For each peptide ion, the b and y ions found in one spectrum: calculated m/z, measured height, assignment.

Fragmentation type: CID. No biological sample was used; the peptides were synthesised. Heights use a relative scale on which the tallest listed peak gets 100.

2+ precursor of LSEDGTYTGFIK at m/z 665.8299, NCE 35
mz=201.123, rel=8, label=b2
mz=260.197, rel=8, label=y2
mz=330.166, rel=4, label=b3
mz=407.265, rel=8, label=y3
mz=415.226, rel=1, label=y7++
mz=445.193, rel=49, label=b4
mz=464.287, rel=33, label=y4
mz=501.251, rel=1, label=y9++
mz=502.214, rel=7, label=b5
mz=565.334, rel=49, label=y5
mz=565.772, rel=49, label=y10++
mz=603.262, rel=7, label=b6
mz=609.288, rel=78, label=y11++
mz=728.398, rel=49, label=y6
mz=766.325, rel=6, label=b7
mz=829.445, rel=24, label=y7
mz=867.373, rel=6, label=b8
mz=886.467, rel=100, label=y8
mz=924.395, rel=2, label=b9
mz=1001.494, rel=87, label=y9
mz=1071.463, rel=8, label=b10
mz=1130.536, rel=58, label=y10
mz=1184.547, rel=18, label=b11
mz=1217.568, rel=20, label=y11

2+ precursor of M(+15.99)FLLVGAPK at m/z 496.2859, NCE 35
mz=147.113, rel=1, label=y1
mz=236.150, rel=1, label=y5++
mz=244.166, rel=28, label=y2
mz=292.692, rel=1, label=y6++
mz=295.111, rel=44, label=b2
mz=315.203, rel=10, label=y3
mz=349.234, rel=2, label=y7++
mz=372.224, rel=56, label=y4
mz=408.195, rel=79, label=b3
mz=422.768, rel=2, label=y8++
mz=471.293, rel=60, label=y5
mz=521.279, rel=21, label=b4
mz=584.377, rel=100, label=y6
mz=620.348, rel=22, label=b5
mz=677.369, rel=9, label=b6
mz=697.461, rel=97, label=y7
mz=748.406, rel=29, label=b7
mz=844.529, rel=10, label=y8
mz=845.459, rel=6, label=b8

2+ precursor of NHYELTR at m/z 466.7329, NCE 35
mz=175.119, rel=3, label=y1
mz=252.109, rel=45, label=b2
mz=276.167, rel=3, label=y2
mz=329.153, rel=1, label=b5++
mz=341.182, rel=1, label=y5++
mz=389.251, rel=9, label=y3
mz=409.711, rel=39, label=y6++
mz=415.172, rel=25, label=b3
mz=518.293, rel=25, label=y4
mz=544.215, rel=5, label=b4
mz=657.299, rel=2, label=b5
mz=681.357, rel=100, label=y5
mz=758.347, rel=3, label=b6
mz=818.416, rel=1, label=y6

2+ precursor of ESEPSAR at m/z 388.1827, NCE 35
mz=175.119, rel=13, label=y1
mz=215.624, rel=50, label=y4++
mz=217.082, rel=1, label=b2
mz=246.156, rel=7, label=y2
mz=280.145, rel=4, label=y5++
mz=323.661, rel=1, label=y6++
mz=333.188, rel=17, label=y3
mz=346.124, rel=5, label=b3
mz=430.241, rel=100, label=y4
mz=443.177, rel=5, label=b4
mz=530.209, rel=1, label=b5
mz=559.283, rel=5, label=y5
mz=601.246, rel=1, label=b6
mz=646.315, rel=1, label=y6

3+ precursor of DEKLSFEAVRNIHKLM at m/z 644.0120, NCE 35
mz=187.090, rel=1, label=b3++
mz=245.077, rel=1, label=b2
mz=263.142, rel=2, label=y2
mz=287.148, rel=1, label=b5++
mz=321.194, rel=1, label=y5++
mz=373.172, rel=2, label=b3
mz=378.215, rel=1, label=y6++
mz=391.237, rel=3, label=y3
mz=425.203, rel=4, label=b7++
mz=456.266, rel=1, label=y7++
mz=486.256, rel=4, label=b4
mz=505.800, rel=1, label=y8++
mz=510.256, rel=1, label=b9++
mz=528.296, rel=3, label=y4
mz=573.288, rel=2, label=b5
mz=588.306, rel=20, label=b10++
mz=605.840, rel=100, label=y10++
mz=679.374, rel=4, label=y11++
mz=701.870, rel=2, label=b12++
mz=720.356, rel=1, label=b6
mz=722.890, rel=21, label=y12++
mz=755.423, rel=1, label=y6
mz=770.399, rel=14, label=b13++
mz=779.432, rel=25, label=y13++
mz=834.447, rel=17, label=b14++
mz=843.480, rel=18, label=y14++
mz=849.399, rel=1, label=b7
mz=890.989, rel=7, label=b15++
mz=911.524, rel=2, label=y7
mz=920.436, rel=1, label=b8
mz=1010.593, rel=1, label=y8
mz=1019.504, rel=1, label=b9
mz=1081.630, rel=1, label=y9
mz=1175.605, rel=4, label=b10
mz=1210.672, rel=1, label=y10
mz=1289.648, rel=1, label=b11
mz=1357.741, rel=1, label=y11
mz=1402.733, rel=1, label=b12

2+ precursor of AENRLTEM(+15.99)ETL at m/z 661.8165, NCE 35
mz=201.087, rel=1, label=b2
mz=233.150, rel=3, label=y2
mz=315.130, rel=1, label=b3
mz=343.185, rel=1, label=b6++
mz=362.192, rel=1, label=y3
mz=407.706, rel=1, label=b7++
mz=471.231, rel=4, label=b4
mz=481.224, rel=3, label=b8++
mz=504.755, rel=1, label=y8++
mz=509.228, rel=5, label=y4
mz=545.745, rel=15, label=b9++
mz=561.777, rel=1, label=y9++
mz=584.315, rel=11, label=b5
mz=596.269, rel=100, label=b10++
mz=626.298, rel=1, label=y10++
mz=638.270, rel=4, label=y5
mz=685.363, rel=11, label=b6
mz=739.318, rel=5, label=y6
mz=814.405, rel=17, label=b7
mz=852.402, rel=1, label=y7
mz=961.441, rel=11, label=b8
mz=1008.503, rel=1, label=y8
mz=1090.483, rel=14, label=b9
mz=1122.546, rel=1, label=y9
mz=1191.531, rel=1, label=b10

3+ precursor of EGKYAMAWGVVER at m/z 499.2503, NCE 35
mz=158.087, rel=1, label=b3++
mz=175.119, rel=8, label=y1
mz=187.071, rel=7, label=b2
mz=202.119, rel=3, label=y3++
mz=251.653, rel=9, label=y4++
mz=275.137, rel=1, label=b5++
mz=280.164, rel=12, label=y5++
mz=304.162, rel=20, label=y2
mz=315.166, rel=5, label=b3
mz=373.203, rel=67, label=y6++
mz=376.176, rel=8, label=b7++
mz=403.230, rel=77, label=y3
mz=408.722, rel=14, label=y7++
mz=469.215, rel=24, label=b8++
mz=474.242, rel=5, label=y8++
mz=478.230, rel=5, label=b4
mz=502.298, rel=8, label=y4
mz=509.761, rel=1, label=y9++
mz=547.260, rel=26, label=b10++
mz=549.267, rel=3, label=b5
mz=559.320, rel=100, label=y5
mz=591.292, rel=3, label=y10++
mz=596.795, rel=9, label=b11++
mz=655.340, rel=3, label=y11++
mz=661.316, rel=4, label=b12++
mz=680.307, rel=6, label=b6
mz=683.850, rel=3, label=y12++
mz=745.399, rel=19, label=y6
mz=751.344, rel=16, label=b7
mz=816.436, rel=5, label=y7
mz=937.424, rel=2, label=b8
mz=947.477, rel=1, label=y8
mz=994.445, rel=1, label=b9
mz=1093.514, rel=1, label=b10

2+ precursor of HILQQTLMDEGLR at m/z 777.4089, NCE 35
mz=251.150, rel=16, label=b2
mz=288.203, rel=1, label=y2
mz=345.224, rel=7, label=y3
mz=361.203, rel=1, label=b6++
mz=364.234, rel=4, label=b3
mz=417.213, rel=1, label=y7++
mz=417.745, rel=1, label=b7++
mz=467.737, rel=1, label=y8++
mz=474.267, rel=25, label=y4
mz=483.265, rel=1, label=b8++
mz=492.293, rel=8, label=b4
mz=589.294, rel=12, label=y5
mz=595.795, rel=2, label=y10++
mz=605.300, rel=1, label=b10++
mz=620.352, rel=8, label=b5
mz=652.337, rel=1, label=y11++
mz=708.879, rel=1, label=y12++
mz=720.334, rel=17, label=y6
mz=721.399, rel=9, label=b6
mz=833.419, rel=12, label=y7
mz=834.483, rel=13, label=b7
mz=934.466, rel=22, label=y8
mz=965.524, rel=7, label=b8
mz=1062.525, rel=21, label=y9
mz=1080.551, rel=22, label=b9
mz=1190.583, rel=27, label=y10
mz=1209.593, rel=6, label=b10
mz=1266.615, rel=1, label=b11
mz=1303.667, rel=100, label=y11
mz=1379.699, rel=3, label=b12
mz=1416.752, rel=6, label=y12

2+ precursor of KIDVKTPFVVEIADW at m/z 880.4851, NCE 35
mz=320.124, rel=2, label=y2
mz=357.213, rel=5, label=b3
mz=391.161, rel=1, label=y3
mz=456.282, rel=5, label=b4
mz=465.276, rel=1, label=b8++
mz=504.245, rel=2, label=y4
mz=514.811, rel=1, label=b9++
mz=564.345, rel=1, label=b10++
mz=584.377, rel=7, label=b5
mz=628.866, rel=8, label=b11++
mz=633.288, rel=4, label=y5
mz=652.848, rel=1, label=y11++
mz=685.408, rel=26, label=b12++
mz=685.424, rel=26, label=b6
mz=720.927, rel=10, label=b13++
mz=732.356, rel=3, label=y6
mz=759.896, rel=1, label=y13++
mz=778.440, rel=100, label=b14++
mz=782.477, rel=1, label=b7
mz=816.438, rel=1, label=y14++
mz=831.425, rel=1, label=y7
mz=929.545, rel=4, label=b8
mz=978.493, rel=1, label=y8
mz=1028.614, rel=14, label=b9
mz=1075.546, rel=10, label=y9
mz=1127.682, rel=17, label=b10
mz=1176.594, rel=4, label=y10
mz=1256.725, rel=9, label=b11
mz=1304.688, rel=3, label=y11
mz=1369.809, rel=5, label=b12
mz=1403.757, rel=9, label=y12
mz=1440.846, rel=2, label=b13
mz=1518.784, rel=3, label=y13
mz=1555.873, rel=1, label=b14
mz=1631.868, rel=1, label=y14

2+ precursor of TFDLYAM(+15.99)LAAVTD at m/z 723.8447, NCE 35
mz=235.092, rel=33, label=y2
mz=249.123, rel=4, label=b2
mz=334.161, rel=7, label=y3
mz=364.150, rel=4, label=b3
mz=405.198, rel=6, label=y4
mz=476.235, rel=14, label=y5
mz=477.234, rel=5, label=b4
mz=589.319, rel=36, label=y6
mz=640.298, rel=20, label=b5
mz=711.335, rel=13, label=b6
mz=736.355, rel=6, label=y7
mz=807.392, rel=20, label=y8
mz=858.370, rel=21, label=b7
mz=970.455, rel=10, label=y9
mz=971.454, rel=29, label=b8
mz=1042.491, rel=28, label=b9
mz=1083.539, rel=5, label=y10
mz=1113.529, rel=28, label=b10
mz=1198.566, rel=6, label=y11
mz=1212.597, rel=100, label=b11

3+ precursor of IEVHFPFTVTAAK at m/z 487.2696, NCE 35
mz=145.097, rel=1, label=y3++
mz=147.113, rel=1, label=y1
mz=195.621, rel=1, label=y4++
mz=218.150, rel=2, label=y2
mz=240.134, rel=1, label=b4++
mz=243.134, rel=18, label=b2
mz=245.155, rel=5, label=y5++
mz=289.187, rel=5, label=y3
mz=295.679, rel=4, label=y6++
mz=313.668, rel=10, label=b5++
mz=342.202, rel=1, label=b3
mz=362.195, rel=3, label=b6++
mz=369.213, rel=1, label=y7++
mz=390.235, rel=29, label=y4
mz=417.740, rel=30, label=y8++
mz=435.729, rel=13, label=b7++
mz=479.261, rel=11, label=b4
mz=486.253, rel=1, label=b8++
mz=489.303, rel=1, label=y5
mz=535.787, rel=3, label=b9++
mz=559.803, rel=6, label=y10++
mz=586.311, rel=2, label=b10++
mz=590.351, rel=43, label=y6
mz=609.338, rel=100, label=y11++
mz=621.830, rel=1, label=b11++
mz=626.330, rel=21, label=b5
mz=657.348, rel=1, label=b12++
mz=673.859, rel=48, label=y12++
mz=723.382, rel=1, label=b6
mz=737.419, rel=6, label=y7
mz=834.472, rel=14, label=y8
mz=870.451, rel=6, label=b7
mz=971.499, rel=5, label=b8
mz=981.540, rel=5, label=y9
mz=1070.567, rel=1, label=b9
mz=1118.599, rel=1, label=y10
mz=1171.615, rel=1, label=b10